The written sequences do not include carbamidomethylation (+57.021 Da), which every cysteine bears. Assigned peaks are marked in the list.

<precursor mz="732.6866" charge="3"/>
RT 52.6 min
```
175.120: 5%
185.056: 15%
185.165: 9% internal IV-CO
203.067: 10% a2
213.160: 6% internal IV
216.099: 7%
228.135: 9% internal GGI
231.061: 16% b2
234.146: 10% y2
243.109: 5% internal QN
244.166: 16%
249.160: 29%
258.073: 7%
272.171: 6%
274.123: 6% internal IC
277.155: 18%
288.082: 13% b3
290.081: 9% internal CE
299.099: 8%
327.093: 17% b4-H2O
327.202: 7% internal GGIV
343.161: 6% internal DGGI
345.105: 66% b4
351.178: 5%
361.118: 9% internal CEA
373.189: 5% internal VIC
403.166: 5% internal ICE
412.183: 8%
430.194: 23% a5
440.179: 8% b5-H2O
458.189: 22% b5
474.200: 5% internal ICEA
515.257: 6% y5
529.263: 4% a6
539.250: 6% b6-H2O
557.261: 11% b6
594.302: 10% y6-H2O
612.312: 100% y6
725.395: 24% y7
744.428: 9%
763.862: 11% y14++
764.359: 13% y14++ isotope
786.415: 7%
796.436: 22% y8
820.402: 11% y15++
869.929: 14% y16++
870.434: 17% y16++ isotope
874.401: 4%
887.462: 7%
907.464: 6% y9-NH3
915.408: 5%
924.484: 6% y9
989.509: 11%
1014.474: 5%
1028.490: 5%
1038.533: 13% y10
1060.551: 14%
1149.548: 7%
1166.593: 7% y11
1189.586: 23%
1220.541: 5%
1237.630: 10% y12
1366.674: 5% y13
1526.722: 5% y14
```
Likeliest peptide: DDGGIVICEAQNQALPSGHSK
How sure: firm
Mods: only the fixed ones | Molecular formula: C90H146N28O34S | Precursor mass error: +4.7 ppm | Share of listed intensity explained: 72% | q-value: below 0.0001 | From protein: Cell adhesion molecule 4 (Cadm4, Q8R464)

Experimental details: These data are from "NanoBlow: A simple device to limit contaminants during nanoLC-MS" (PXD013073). The sample is from Mus musculus. The protease here was trypsin. Instrument: Q Exactive; fragmentation: HCD.